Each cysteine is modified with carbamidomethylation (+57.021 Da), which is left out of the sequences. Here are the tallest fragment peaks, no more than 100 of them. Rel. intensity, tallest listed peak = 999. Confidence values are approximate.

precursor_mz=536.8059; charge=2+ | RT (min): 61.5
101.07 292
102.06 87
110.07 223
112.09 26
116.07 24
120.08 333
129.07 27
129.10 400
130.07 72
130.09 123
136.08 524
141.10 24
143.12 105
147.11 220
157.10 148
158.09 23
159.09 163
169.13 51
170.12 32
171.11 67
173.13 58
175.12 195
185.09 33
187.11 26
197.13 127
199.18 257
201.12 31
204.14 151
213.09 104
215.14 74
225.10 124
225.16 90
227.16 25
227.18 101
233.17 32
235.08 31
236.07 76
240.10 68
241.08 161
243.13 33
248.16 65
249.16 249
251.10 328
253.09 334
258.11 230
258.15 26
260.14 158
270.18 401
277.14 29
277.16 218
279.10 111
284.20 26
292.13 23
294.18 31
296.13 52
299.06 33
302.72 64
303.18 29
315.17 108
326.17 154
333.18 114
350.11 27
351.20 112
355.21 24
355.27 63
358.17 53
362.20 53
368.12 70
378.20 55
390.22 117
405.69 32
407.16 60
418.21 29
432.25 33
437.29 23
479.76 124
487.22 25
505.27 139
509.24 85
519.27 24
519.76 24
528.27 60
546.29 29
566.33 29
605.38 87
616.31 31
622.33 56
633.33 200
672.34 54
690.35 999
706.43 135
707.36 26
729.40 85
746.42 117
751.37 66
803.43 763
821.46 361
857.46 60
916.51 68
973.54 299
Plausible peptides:
#1 VGILGSNVEGK | 99%
Mods: none; Elemental formula: C46H81N13O16; Theoretical neutral mass: 1071.5924 Da; Error: +4.5 ppm; Matched intensity: 35%; Neutral mass: 1071.597 Da; Order not shown by the fragments: none
Labelled peaks:
mz,ion
690.35,y7
803.43,y8
270.18,b3
129.10,a2
973.54,y10
147.11,y1
633.33,y6
204.14,y2
157.10,b2
130.09,y1-NH3
333.18,y3
315.17,y3-H2O
102.06,immonium E
916.51,y9
672.34,y7-H2O
358.17,int GSNV
432.25,y4
546.29,y5
187.11,y2-NH3
258.15,int LGS
284.20,int GIL

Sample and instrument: Derived from Homo sapiens. Conditions of this sample: material: saliva; clinical group: healthy; fraction: 3. The peptide ions were fragmented by HCD.